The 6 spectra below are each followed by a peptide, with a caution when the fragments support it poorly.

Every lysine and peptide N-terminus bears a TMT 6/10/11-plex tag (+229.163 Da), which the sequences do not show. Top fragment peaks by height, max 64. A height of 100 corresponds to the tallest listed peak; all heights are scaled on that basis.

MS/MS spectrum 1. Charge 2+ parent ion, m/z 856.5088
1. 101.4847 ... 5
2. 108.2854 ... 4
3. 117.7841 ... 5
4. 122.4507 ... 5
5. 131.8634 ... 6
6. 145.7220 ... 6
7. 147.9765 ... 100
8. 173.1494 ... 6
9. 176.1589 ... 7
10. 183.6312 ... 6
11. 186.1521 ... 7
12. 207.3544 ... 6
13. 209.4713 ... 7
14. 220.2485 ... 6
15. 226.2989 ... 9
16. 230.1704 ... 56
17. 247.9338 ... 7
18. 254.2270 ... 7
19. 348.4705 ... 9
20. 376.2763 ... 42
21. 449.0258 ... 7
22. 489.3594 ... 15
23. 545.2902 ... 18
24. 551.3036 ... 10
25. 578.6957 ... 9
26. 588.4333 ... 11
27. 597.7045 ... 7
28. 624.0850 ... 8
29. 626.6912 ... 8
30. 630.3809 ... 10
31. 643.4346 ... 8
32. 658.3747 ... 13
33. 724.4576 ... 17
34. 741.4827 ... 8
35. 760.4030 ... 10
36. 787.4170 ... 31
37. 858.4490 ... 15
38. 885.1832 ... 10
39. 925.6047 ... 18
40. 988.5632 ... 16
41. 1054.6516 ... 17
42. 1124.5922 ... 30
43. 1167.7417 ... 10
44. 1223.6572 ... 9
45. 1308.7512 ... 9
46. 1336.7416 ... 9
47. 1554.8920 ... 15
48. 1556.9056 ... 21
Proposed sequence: GSGNLEAIH[Oxidation]VIK [good]
Modifications: oxidation on H9; Backbone bonds with an ion: 8 of 11; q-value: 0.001; Observed mass: 1711.003 Da; Order not fixed by the main ion series: G1-N4
Peak labels:
1. 101.4847 ... 5 none
2. 108.2854 ... 4 none
3. 117.7841 ... 5 none
4. 122.4507 ... 5 none
5. 131.8634 ... 6 none
6. 145.7220 ... 6 none
7. 147.9765 ... 100 none
8. 173.1494 ... 6 none
9. 176.1589 ... 7 none
10. 183.6312 ... 6 none
11. 186.1521 ... 7 none
12. 207.3544 ... 6 none
13. 209.4713 ... 7 none
14. 220.2485 ... 6 none
15. 226.2989 ... 9 none
16. 230.1704 ... 56 tag ion
17. 247.9338 ... 7 none
18. 254.2270 ... 7 none
19. 348.4705 ... 9 none
20. 376.2763 ... 42 y_1
21. 449.0258 ... 7 none
22. 489.3594 ... 15 y_2
23. 545.2902 ... 18 b_4
24. 551.3036 ... 10 none
25. 578.6957 ... 9 none
26. 588.4333 ... 11 y_3
27. 597.7045 ... 7 none
28. 624.0850 ... 8 none
29. 626.6912 ... 8 none
30. 630.3809 ... 10 a_5
31. 643.4346 ... 8 none
32. 658.3747 ... 13 b_5
33. 724.4576 ... 17 y_4-NH3
34. 741.4827 ... 8 y_4
35. 760.4030 ... 10 none
36. 787.4170 ... 31 b_6
37. 858.4490 ... 15 b_7
38. 885.1832 ... 10 none
39. 925.6047 ... 18 y_6
40. 988.5632 ... 16 none
41. 1054.6516 ... 17 y_7
42. 1124.5922 ... 30 b_9
43. 1167.7417 ... 10 y_8
44. 1223.6572 ... 9 b_10
45. 1308.7512 ... 9 a_11
46. 1336.7416 ... 9 b_11
47. 1554.8920 ... 15 none
48. 1556.9056 ... 21 none

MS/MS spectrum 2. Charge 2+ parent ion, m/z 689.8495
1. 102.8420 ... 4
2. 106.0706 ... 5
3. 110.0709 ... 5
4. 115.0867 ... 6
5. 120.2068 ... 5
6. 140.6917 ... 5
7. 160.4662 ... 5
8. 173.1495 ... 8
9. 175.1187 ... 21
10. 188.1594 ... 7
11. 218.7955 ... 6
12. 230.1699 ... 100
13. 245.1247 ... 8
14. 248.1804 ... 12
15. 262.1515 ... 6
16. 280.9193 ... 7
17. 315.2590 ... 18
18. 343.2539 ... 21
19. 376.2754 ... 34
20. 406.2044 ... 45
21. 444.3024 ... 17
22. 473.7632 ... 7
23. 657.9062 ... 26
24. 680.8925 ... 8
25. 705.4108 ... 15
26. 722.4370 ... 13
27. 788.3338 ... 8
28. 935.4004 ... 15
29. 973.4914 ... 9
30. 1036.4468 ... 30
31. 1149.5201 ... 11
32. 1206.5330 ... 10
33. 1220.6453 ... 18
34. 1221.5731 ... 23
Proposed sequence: LTFNH[Oxidation]DGSSR [fair]
Observed mass: 1377.684 Da
Peak labels:
1. 102.8420 ... 4 none
2. 106.0706 ... 5 none
3. 110.0709 ... 5 H immonium
4. 115.0867 ... 6 none
5. 120.2068 ... 5 none
6. 140.6917 ... 5 none
7. 160.4662 ... 5 none
8. 173.1495 ... 8 none
9. 175.1187 ... 21 y_1
10. 188.1594 ... 7 none
11. 218.7955 ... 6 none
12. 230.1699 ... 100 tag ion
13. 245.1247 ... 8 y_2-NH3
14. 248.1804 ... 12 none
15. 262.1515 ... 6 y_2
16. 280.9193 ... 7 none
17. 315.2590 ... 18 a_1
18. 343.2539 ... 21 b_1
19. 376.2754 ... 34 none
20. 406.2044 ... 45 y_4
21. 444.3024 ... 17 b_2
22. 473.7632 ... 7 none
23. 657.9062 ... 26 none
24. 680.8925 ... 8 none
25. 705.4108 ... 15 b_4
26. 722.4370 ... 13 none
27. 788.3338 ... 8 y_7
28. 935.4004 ... 15 y_8
29. 973.4914 ... 9 b_6
30. 1036.4468 ... 30 y_9
31. 1149.5201 ... 11 none
32. 1206.5330 ... 10 none
33. 1220.6453 ... 18 none
34. 1221.5731 ... 23 none

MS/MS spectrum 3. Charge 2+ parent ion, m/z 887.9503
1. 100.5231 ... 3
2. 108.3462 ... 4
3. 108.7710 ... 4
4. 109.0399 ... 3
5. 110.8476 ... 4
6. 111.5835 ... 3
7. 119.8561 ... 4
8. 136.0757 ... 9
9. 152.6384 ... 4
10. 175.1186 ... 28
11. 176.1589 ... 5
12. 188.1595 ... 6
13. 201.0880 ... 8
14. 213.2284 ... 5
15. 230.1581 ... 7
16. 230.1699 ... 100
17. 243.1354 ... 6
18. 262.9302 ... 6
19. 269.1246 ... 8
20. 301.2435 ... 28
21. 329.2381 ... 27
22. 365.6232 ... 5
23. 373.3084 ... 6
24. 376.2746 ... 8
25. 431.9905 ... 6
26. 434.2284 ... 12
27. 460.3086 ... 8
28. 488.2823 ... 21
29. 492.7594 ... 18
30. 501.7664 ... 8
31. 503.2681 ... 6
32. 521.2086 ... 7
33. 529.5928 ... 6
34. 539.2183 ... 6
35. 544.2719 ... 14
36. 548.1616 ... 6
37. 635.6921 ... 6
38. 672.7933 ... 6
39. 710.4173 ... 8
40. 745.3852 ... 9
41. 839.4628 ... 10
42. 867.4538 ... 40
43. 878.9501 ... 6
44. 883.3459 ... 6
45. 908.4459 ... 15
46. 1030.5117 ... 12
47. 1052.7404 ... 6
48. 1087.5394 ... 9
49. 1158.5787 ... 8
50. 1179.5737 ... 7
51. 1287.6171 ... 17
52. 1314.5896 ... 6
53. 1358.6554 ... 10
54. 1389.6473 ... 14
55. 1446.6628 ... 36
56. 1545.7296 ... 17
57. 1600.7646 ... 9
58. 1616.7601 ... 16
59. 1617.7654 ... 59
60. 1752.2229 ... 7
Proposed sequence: VGGH[Oxidation]AAEYGAEALER [fair]
Observed mass: 1773.886 Da
Peak labels:
1. 100.5231 ... 3 none
2. 108.3462 ... 4 none
3. 108.7710 ... 4 none
4. 109.0399 ... 3 none
5. 110.8476 ... 4 none
6. 111.5835 ... 3 none
7. 119.8561 ... 4 none
8. 136.0757 ... 9 Y immonium
9. 152.6384 ... 4 none
10. 175.1186 ... 28 y_1
11. 176.1589 ... 5 none
12. 188.1595 ... 6 none
13. 201.0880 ... 8 internal AE
14. 213.2284 ... 5 none
15. 230.1581 ... 7 none
16. 230.1699 ... 100 tag ion
17. 243.1354 ... 6 internal LE
18. 262.9302 ... 6 none
19. 269.1246 ... 8 none
20. 301.2435 ... 28 a_1
21. 329.2381 ... 27 b_1
22. 365.6232 ... 5 none
23. 373.3084 ... 6 none
24. 376.2746 ... 8 none
25. 431.9905 ... 6 none
26. 434.2284 ... 12 b_7²⁺
27. 460.3086 ... 8 none
28. 488.2823 ... 21 y_4
29. 492.7594 ... 18 none
30. 501.7664 ... 8 none
31. 503.2681 ... 6 none
32. 521.2086 ... 7 none
33. 529.5928 ... 6 none
34. 539.2183 ... 6 none
35. 544.2719 ... 14 b_9²⁺
36. 548.1616 ... 6 none
37. 635.6921 ... 6 none
38. 672.7933 ... 6 none
39. 710.4173 ... 8 none
40. 745.3852 ... 9 y_7
41. 839.4628 ... 10 a_7
42. 867.4538 ... 40 b_7
43. 878.9501 ... 6 p-H2O²⁺
44. 883.3459 ... 6 none
45. 908.4459 ... 15 y_8
46. 1030.5117 ... 12 b_8
47. 1052.7404 ... 6 none
48. 1087.5394 ... 9 b_9
49. 1158.5787 ... 8 b_10
50. 1179.5737 ... 7 y_11
51. 1287.6171 ... 17 b_11
52. 1314.5896 ... 6 none
53. 1358.6554 ... 10 b_12
54. 1389.6473 ... 14 y_13
55. 1446.6628 ... 36 y_14
56. 1545.7296 ... 17 none
57. 1600.7646 ... 9 b_14
58. 1616.7601 ... 16 none
59. 1617.7654 ... 59 none
60. 1752.2229 ... 7 none

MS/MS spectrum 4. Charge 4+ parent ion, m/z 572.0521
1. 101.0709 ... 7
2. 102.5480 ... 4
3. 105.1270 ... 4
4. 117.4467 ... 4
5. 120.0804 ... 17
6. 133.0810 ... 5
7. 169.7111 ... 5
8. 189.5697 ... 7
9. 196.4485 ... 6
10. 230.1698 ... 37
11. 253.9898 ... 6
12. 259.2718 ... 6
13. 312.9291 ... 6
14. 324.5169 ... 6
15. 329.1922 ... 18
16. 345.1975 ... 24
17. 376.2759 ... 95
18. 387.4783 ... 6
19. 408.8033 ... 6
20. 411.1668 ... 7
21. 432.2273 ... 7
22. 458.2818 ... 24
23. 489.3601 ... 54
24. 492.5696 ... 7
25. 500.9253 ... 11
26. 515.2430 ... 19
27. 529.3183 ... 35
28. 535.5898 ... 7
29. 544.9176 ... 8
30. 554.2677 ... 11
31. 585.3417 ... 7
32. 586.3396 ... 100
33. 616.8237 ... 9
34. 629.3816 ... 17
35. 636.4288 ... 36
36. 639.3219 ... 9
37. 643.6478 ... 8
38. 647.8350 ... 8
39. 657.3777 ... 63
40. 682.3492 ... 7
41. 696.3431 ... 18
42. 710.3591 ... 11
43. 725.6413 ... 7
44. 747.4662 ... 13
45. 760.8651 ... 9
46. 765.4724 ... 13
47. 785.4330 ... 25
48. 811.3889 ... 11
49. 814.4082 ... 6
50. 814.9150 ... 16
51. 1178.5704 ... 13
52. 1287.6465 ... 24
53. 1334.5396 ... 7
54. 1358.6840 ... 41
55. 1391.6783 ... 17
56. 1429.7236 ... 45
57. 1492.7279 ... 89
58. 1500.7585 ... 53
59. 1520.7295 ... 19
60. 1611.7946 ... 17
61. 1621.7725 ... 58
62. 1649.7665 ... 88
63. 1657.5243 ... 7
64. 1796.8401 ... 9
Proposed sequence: unknown
Observed mass: 2284.179 Da

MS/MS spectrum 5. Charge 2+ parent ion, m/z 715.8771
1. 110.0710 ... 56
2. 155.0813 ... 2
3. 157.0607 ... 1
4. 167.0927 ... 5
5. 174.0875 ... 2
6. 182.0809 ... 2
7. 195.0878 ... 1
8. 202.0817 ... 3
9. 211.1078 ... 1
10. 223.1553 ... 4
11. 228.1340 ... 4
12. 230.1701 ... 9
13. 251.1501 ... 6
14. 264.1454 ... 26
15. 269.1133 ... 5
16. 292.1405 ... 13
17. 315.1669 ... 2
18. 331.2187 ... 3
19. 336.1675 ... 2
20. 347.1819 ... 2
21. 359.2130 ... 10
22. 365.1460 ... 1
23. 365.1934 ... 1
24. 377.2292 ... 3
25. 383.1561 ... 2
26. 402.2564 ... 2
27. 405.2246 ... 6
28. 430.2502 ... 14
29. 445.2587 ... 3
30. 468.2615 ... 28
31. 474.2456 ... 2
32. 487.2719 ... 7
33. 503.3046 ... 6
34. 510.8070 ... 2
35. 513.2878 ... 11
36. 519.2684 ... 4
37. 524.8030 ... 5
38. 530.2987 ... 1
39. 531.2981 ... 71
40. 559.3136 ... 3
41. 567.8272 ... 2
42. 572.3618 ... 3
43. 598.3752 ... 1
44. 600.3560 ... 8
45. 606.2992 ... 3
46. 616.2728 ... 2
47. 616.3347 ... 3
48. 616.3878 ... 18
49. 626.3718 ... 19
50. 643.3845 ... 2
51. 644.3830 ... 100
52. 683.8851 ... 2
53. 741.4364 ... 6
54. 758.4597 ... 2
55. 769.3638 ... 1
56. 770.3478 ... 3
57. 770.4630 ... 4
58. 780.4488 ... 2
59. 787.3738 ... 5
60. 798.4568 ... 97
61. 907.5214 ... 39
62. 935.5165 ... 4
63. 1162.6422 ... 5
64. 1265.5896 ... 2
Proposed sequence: EATIPGHLNSY [firm]
Modifications: only the fixed ones; Backbone bonds with an ion: 10 of 10; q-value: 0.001; Observed mass: 1429.740 Da; Peptide ends: one end was not made by the enzyme; Order not fixed by the main ion series: none
Peak labels:
1. 110.0710 ... 56 H immonium
2. 155.0813 ... 2 internal PG
3. 157.0607 ... 1 none
4. 167.0927 ... 5 internal GH-CO
5. 174.0875 ... 2 internal NS-CO
6. 182.0809 ... 2 y_1
7. 195.0878 ... 1 internal GH
8. 202.0817 ... 3 internal NS
9. 211.1078 ... 1 none
10. 223.1553 ... 4 internal HL-CO
11. 228.1340 ... 4 internal LN
12. 230.1701 ... 9 tag ion
13. 251.1501 ... 6 internal HL
14. 264.1454 ... 26 none
15. 269.1133 ... 5 y_2
16. 292.1405 ... 13 internal PGH
17. 315.1669 ... 2 internal LNS
18. 331.2187 ... 3 a_1
19. 336.1675 ... 2 none
20. 347.1819 ... 2 none
21. 359.2130 ... 10 b_1
22. 365.1460 ... 1 y_3-H2O
23. 365.1934 ... 1 internal HLN
24. 377.2292 ... 3 none
25. 383.1561 ... 2 y_3
26. 402.2564 ... 2 a_2
27. 405.2246 ... 6 internal IPGH
28. 430.2502 ... 14 b_2
29. 445.2587 ... 3 none
30. 468.2615 ... 28 b_7²⁺
31. 474.2456 ... 2 none
32. 487.2719 ... 7 none
33. 503.3046 ... 6 a_3
34. 510.8070 ... 2 none
35. 513.2878 ... 11 b_3-H2O
36. 519.2684 ... 4 internal PGHLN
37. 524.8030 ... 5 b_8²⁺
38. 530.2987 ... 1 none
39. 531.2981 ... 71 b_3
40. 559.3136 ... 3 none
41. 567.8272 ... 2 none
42. 572.3618 ... 3 none
43. 598.3752 ... 1 none
44. 600.3560 ... 8 none
45. 606.2992 ... 3 internal PGHLNS
46. 616.2728 ... 2 y_5-NH3
47. 616.3347 ... 3 b_10-H2O²⁺
48. 616.3878 ... 18 a_4
49. 626.3718 ... 19 b_4-H2O
50. 643.3845 ... 2 none
51. 644.3830 ... 100 b_4
52. 683.8851 ... 2 none
53. 741.4364 ... 6 b_5
54. 758.4597 ... 2 none
55. 769.3638 ... 1 y_7-H2O
56. 770.3478 ... 3 y_7-NH3
57. 770.4630 ... 4 a_6
58. 780.4488 ... 2 b_6-H2O
59. 787.3738 ... 5 y_7
60. 798.4568 ... 97 b_6
61. 907.5214 ... 39 a_7
62. 935.5165 ... 4 b_7
63. 1162.6422 ... 5 b_9
64. 1265.5896 ... 2 none

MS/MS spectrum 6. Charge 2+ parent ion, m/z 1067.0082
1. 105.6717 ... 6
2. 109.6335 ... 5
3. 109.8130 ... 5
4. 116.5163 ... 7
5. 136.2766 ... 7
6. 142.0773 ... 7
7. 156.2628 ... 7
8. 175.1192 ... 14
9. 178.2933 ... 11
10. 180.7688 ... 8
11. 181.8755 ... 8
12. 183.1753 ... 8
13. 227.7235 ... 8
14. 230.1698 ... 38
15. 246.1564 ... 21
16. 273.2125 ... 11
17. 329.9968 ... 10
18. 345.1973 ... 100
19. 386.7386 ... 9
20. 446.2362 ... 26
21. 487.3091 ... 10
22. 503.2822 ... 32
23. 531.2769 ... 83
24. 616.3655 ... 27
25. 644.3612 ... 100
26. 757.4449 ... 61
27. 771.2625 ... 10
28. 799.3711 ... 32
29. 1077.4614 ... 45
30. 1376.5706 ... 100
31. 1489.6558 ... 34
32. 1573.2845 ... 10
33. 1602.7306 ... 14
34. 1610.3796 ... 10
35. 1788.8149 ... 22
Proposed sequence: DWILPSDYDH[Oxidation]AEAEAR [fair]
Observed mass: 2132.002 Da
Peak labels:
1. 105.6717 ... 6 none
2. 109.6335 ... 5 none
3. 109.8130 ... 5 none
4. 116.5163 ... 7 none
5. 136.2766 ... 7 none
6. 142.0773 ... 7 none
7. 156.2628 ... 7 none
8. 175.1192 ... 14 y_1
9. 178.2933 ... 11 none
10. 180.7688 ... 8 none
11. 181.8755 ... 8 none
12. 183.1753 ... 8 none
13. 227.7235 ... 8 none
14. 230.1698 ... 38 tag ion
15. 246.1564 ... 21 y_2
16. 273.2125 ... 11 none
17. 329.9968 ... 10 none
18. 345.1973 ... 100 b_1
19. 386.7386 ... 9 none
20. 446.2362 ... 26 y_4
21. 487.3091 ... 10 none
22. 503.2822 ... 32 a_2
23. 531.2769 ... 83 b_2
24. 616.3655 ... 27 a_3
25. 644.3612 ... 100 b_3
26. 757.4449 ... 61 b_4
27. 771.2625 ... 10 none
28. 799.3711 ... 32 y_7
29. 1077.4614 ... 45 y_9
30. 1376.5706 ... 100 y_12
31. 1489.6558 ... 34 y_13
32. 1573.2845 ... 10 none
33. 1602.7306 ... 14 y_14
34. 1610.3796 ... 10 none
35. 1788.8149 ... 22 y_15

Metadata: Species of origin: Canis lupus familiaris. The digesting enzyme was trypsin. The mass spectrometer was Orbitrap Fusion Lumos.